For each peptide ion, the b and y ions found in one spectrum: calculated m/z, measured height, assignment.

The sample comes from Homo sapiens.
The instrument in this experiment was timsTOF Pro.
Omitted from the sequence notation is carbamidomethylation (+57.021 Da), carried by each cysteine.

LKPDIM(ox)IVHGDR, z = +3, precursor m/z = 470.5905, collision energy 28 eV
843.414 | 16 [y7];
827.470 | 25 [b7];
714.385 | 31 [b6];
696.379 | 45 [y6];
583.295 | 45 [y5];
536.266 | 27 [y9++];
484.226 | 53 [y4];
290.146 | 53 [y2];
242.617 | 100 [y4++]

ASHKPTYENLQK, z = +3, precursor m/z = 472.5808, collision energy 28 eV
1120.600 | 19 [y9];
1028.480 | 48 [b9];
992.505 | 63 [y8];
914.437 | 45 [b8];
895.452 | 20 [y7];
794.404 | 45 [y6];
785.394 | 49 [b7];
631.341 | 31 [y5];
622.331 | 36 [b6];
571.285 | 71 [b10++];
560.803 | 59 [y9++];
502.298 | 47 [y4];
457.722 | 100 [b8++];
424.230 | 60 [b4];
388.255 | 72 [y3];
296.135 | 67 [b3]

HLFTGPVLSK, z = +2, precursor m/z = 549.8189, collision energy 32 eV
961.572 | 64 [y9];
952.525 | 50 [b9];
865.493 | 36 [b8];
848.488 | 99 [y8];
752.409 | 36 [b7];
701.419 | 46 [y7];
600.372 | 45 [y6];
556.288 | 98 [b5];
543.350 | 71 [y5];
499.266 | 5 [b4];
398.219 | 52 [b3];
347.229 | 42 [y3];
251.150 | 100 [b2];
234.145 | 46 [y2]

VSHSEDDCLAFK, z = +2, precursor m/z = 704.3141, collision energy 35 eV
1308.552 | 50 [y11];
1261.515 | 10 [b11];
1114.447 | 34 [b10];
1084.462 | 100 [y9];
1043.410 | 30 [b9];
997.430 | 37 [y8];
930.326 | 72 [b8];
868.387 | 33 [y7];
770.295 | 47 [b7];
753.360 | 46 [y6];
655.268 | 84 [b6];
638.333 | 34 [y5];
540.241 | 59 [b5];
478.302 | 46 [y4];
411.199 | 54 [b4];
324.167 | 94 [b3];
294.181 | 100 [y2]

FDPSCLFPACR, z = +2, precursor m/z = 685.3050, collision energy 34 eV
1222.534 | 17 [y10];
1107.507 | 22 [y9];
1010.455 | 49 [y8];
923.423 | 92 [y7];
867.371 | 100 [b7];
763.392 | 77 [y6];
720.302 | 52 [b6];
650.308 | 46 [y5];
503.239 | 30 [y4]

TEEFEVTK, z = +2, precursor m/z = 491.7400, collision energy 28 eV
881.425 | 24 [y7];
752.383 | 82 [y6];
636.251 | 28 [b5];
623.340 | 100 [y5];
476.271 | 34 [y4];
360.140 | 36 [b3];
347.229 | 24 [y3];
248.160 | 47 [y2]

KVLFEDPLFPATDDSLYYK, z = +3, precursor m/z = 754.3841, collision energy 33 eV
1319.615 | 39 [y11];
1172.547 | 55 [y10];
1089.598 | 79 [b9];
1075.494 | 6 [y9];
1017.491 | 46 [y17++];
1004.457 | 44 [y8];
942.529 | 60 [b8];
903.409 | 31 [y7];
829.445 | 78 [b7];
788.383 | 65 [y6];
737.385 | 83 [b13++];
732.393 | 27 [b6];
673.356 | 59 [y5];
660.311 | 81 [y11++];
629.348 | 38 [b11++];
586.777 | 69 [y10++];
488.323 | 96 [b4];
473.239 | 79 [y3];
415.226 | 100 [b7++]

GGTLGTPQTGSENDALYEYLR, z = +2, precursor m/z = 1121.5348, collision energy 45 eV
1372.638 | 74 [y11];
1285.606 | 20 [y10];
1156.563 | 68 [y9];
856.456 | 40 [y6];
813.410 | 46 [b9];
743.372 | 71 [y5];
580.309 | 41 [y4];
487.251 | 100 [b6];
451.266 | 82 [y3]